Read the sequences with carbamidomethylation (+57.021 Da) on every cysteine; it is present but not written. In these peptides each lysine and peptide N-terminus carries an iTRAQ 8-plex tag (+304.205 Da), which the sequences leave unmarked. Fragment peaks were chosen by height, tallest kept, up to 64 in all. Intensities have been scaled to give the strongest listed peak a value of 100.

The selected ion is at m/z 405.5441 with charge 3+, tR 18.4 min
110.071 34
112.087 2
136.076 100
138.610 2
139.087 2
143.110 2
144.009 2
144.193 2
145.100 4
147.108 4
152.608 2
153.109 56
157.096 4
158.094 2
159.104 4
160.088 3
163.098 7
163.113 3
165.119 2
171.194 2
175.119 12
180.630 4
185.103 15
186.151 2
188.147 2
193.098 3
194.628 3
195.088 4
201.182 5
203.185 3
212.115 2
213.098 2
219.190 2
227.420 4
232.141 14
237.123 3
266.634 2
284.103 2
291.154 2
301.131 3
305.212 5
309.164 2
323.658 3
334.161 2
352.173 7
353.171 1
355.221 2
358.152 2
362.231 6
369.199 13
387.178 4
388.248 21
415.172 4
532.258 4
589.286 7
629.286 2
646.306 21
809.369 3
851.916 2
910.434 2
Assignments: y1 = 175.119, y2 = 232.141, y3 = 369.199, y3^2+ = 185.103, y4 = 532.258, y4^2+ = 266.634, y5 = 589.286, y6 = 646.306, y6^2+ = 323.658, y7 = 809.369, y1-NH3 = 158.094, y3-NH3 = 352.173, y6-NH3 = 629.286, int. HG = 195.088, int. YH = 301.131, int. GYH = 358.152, int. GGYH = 415.172, imm. H = 110.071, imm. R-NH3 = 112.087, imm. Y = 136.076, intact tag = 305.212
Candidate peptides:
1. TYGGYHGR (prob. 99%)
Elemental formula: C47[13C]7H79N16[15N]O15 | Calculated mass: 1213.6147 Da | Matched intensity: 59% | Bonds covered: 7 of 7 | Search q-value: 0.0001 | Observed mass: 1213.610 Da

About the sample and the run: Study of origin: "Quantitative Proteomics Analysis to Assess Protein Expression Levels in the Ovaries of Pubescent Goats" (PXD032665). Organism of origin: Capra hircus. Sample details: strain: Anhui white goat; material: ovary; itraq mix: prepubertal and pubertal ovaries. Proteolytic enzyme: trypsin. Recorded on Q Exactive HF.